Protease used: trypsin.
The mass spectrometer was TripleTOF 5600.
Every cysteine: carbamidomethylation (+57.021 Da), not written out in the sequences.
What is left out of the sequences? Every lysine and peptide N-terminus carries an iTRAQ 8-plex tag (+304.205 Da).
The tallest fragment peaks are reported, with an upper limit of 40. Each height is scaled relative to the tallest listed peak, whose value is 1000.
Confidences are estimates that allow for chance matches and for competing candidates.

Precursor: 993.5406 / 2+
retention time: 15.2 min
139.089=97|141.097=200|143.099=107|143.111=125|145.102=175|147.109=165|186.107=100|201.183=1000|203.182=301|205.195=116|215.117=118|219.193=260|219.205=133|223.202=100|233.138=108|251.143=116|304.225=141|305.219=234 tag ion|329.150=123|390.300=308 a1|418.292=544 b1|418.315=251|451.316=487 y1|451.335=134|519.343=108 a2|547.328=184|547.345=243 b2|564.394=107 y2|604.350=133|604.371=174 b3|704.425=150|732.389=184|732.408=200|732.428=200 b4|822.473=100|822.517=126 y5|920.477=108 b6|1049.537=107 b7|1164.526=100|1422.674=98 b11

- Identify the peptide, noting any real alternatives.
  {"LEGQMGEDGNSIK": "99%"}